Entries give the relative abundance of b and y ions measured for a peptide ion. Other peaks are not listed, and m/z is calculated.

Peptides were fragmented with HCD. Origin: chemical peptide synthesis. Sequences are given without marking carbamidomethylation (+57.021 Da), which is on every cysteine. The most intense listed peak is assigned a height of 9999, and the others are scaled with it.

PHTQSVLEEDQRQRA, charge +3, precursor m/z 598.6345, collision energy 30
235.119:6220 [b2]
329.691:2805 [y5++]
336.167:271 [b3]
387.204:521 [y6++]
451.726:467 [y7++]
622.323:323 [y10++]
658.374:241 [y5]
665.839:850 [y11++]
729.868:2267 [y12++]
780.392:9999 [y13++]
848.922:1241 [y14++]

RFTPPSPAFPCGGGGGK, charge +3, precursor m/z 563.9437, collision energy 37
131.081:128 [y3++]
147.113:1695 [y1]
204.134:513 [y2]
251.642:665 [b4++]
261.156:511 [y3]
300.169:327 [b5++]
304.177:278 [b2]
318.177:876 [y4]
343.685:229 [b6++]
345.155:3776 [y8++]
375.199:1016 [y5]
392.211:572 [b7++]
405.224:2671 [b3]
418.690:489 [y9++]
427.730:287 [b8++]
432.220:3911 [y6]
502.277:277 [b4]
592.251:3952 [y7]
599.330:176 [b5]
686.362:4763 [b6]
689.304:9999 [y8]
783.415:296 [b7]
836.372:1515 [y9]
854.452:4462 [b8]
907.409:549 [y10]
1001.520:490 [b9]
1004.462:413 [y11]

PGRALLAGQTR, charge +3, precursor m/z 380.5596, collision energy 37
155.081:1750 [b2]
175.119:5663 [y1]
248.156:2297 [b5++]
276.167:2362 [y2]
311.183:2556 [b3]
382.220:3645 [b4]
404.225:1104 [y3]
461.247:9804 [y4]
495.304:7558 [b5]
521.809:2049 [y10++]
532.284:9999 [y5]
608.388:2817 [b6]
645.368:1525 [y6]

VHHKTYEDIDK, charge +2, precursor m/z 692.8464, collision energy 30
147.113:2331 [y1]
237.135:9999 [b2]
262.140:3457 [y2]
374.194:3764 [b3]
375.224:1190 [y3]
574.783:8217 [y9++]
643.312:6586 [y10++]
883.404:3852 [y7]
1011.499:4948 [y8]
1148.558:9467 [y9]

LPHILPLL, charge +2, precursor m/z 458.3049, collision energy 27
132.102:7919 [y1]
211.144:1514 [b2]
245.186:980 [y2]
287.689:828 [b5++]
336.216:9999 [b6++]
342.239:2549 [y3]
348.203:1213 [b3]
392.758:1208 [b7++]
455.323:233 [y4]
461.287:3527 [b4]
574.371:9618 [b5]
671.424:3552 [b6]
705.466:104 [y6]
784.508:8144 [b7]
802.519:278 [y7]

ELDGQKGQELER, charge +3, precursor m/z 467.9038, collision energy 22
175.119:371 [y1]
209.126:188 [y3++]
243.134:572 [b2]
273.648:85 [y4++]
304.162:734 [y2]
337.677:108 [y5++]
366.188:144 [y6++]
417.246:1587 [y3]
428.712:29 [b8++]
430.235:2558 [y7++]
494.265:544 [y8++]
522.775:4558 [y9++]
546.288:2087 [y4]
580.289:9999 [y10++]
614.296:154 [b11++]
636.831:398 [y11++]
674.347:453 [y5]
728.357:64 [b7]
731.368:443 [y6]
859.463:69 [y7]
985.458:34 [b9]